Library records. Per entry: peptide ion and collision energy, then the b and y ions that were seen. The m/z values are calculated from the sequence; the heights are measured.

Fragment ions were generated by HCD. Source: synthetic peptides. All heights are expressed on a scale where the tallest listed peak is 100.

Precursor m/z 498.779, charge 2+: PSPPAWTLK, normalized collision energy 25
899.499	7.4 y8
850.446	0.3 b8
812.466	30.5 y7
737.362	0.4 b7
715.414	8.3 y6
636.314	0.7 b6
618.361	0.8 y5
450.253	4.1 y8 2+
406.737	100.0 y7 2+
361.245	0.6 y3
358.211	1.9 y6 2+
260.197	0.6 y2
185.092	21.8 b2
147.113	2.1 y1

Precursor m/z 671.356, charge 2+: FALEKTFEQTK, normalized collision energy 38
1123.599	17.5 y9
1010.515	25.1 y8
881.473	30.6 y7
753.378	53.1 y6
690.382	8.8 b6
652.330	28.5 y5
597.822	9.2 y10 2+
562.303	8.4 y9 2+
505.761	5.2 y8 2+
505.262	21.5 y4
461.239	6.3 b4
441.240	9.0 y7 2+
376.219	14.4 y3
332.197	18.3 b3
248.160	35.1 y2
219.113	100.0 b2
147.113	45.4 y1

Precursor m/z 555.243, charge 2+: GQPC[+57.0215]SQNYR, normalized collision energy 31
924.399	100.0 y7
827.346	22.4 y6
667.316	27.7 y5
580.284	3.4 y4
462.703	99.6 y7 2+
452.225	4.0 y3
414.177	3.7 y6 2+
186.087	26.8 b2
175.119	3.8 y1

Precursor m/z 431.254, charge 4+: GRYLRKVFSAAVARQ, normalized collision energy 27
702.389	1.8 y7
674.896	3.7 b12 2+
625.362	82.0 b11 2+
616.865	3.9 y11 2+
615.357	6.4 y6
589.843	52.1 b10 2+
554.325	12.3 b9 2+
544.320	40.6 y5
525.979	3.1 b14 3+
510.809	7.5 b8 2+
473.283	72.2 y4
437.275	3.2 b7 2+
417.244	5.8 b11 3+
411.579	2.6 y11 3+
393.565	9.4 b10 3+
387.740	0.8 b6 2+
374.215	100.0 y3
369.886	2.5 b9 3+
323.693	1.2 b5 2+
303.178	6.8 y2
272.664	3.3 y5 2+
237.145	11.2 y4 2+
187.611	1.6 y3 2+
147.076	4.4 y1

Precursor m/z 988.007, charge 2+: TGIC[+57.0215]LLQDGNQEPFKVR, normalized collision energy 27
1800.895	12.7 b16
1703.853	10.5 y14
1573.732	4.4 b14
1543.823	19.7 y13
1430.739	71.4 y12
1329.610	22.5 b12
1317.655	100.0 y11
1200.568	9.3 b11
1189.596	73.7 y10
1074.569	99.9 y9
1072.509	5.2 b10
1017.548	7.7 y8
958.466	3.4 b9
937.483	14.0 y16 2+
908.972	19.7 y15 2+
903.505	14.6 y7
901.445	38.7 b8
852.430	73.3 y14 2+
786.418	16.3 b7
775.446	18.7 y6
772.415	12.2 y13 2+
715.873	15.1 y12 2+
659.331	7.0 y11 2+
658.359	29.7 b6
646.404	77.0 y5
545.275	38.2 b5
537.788	4.1 y9 2+
432.191	35.5 b4
402.282	14.0 y3
274.187	19.5 y2
272.160	13.9 b3
175.119	27.9 y1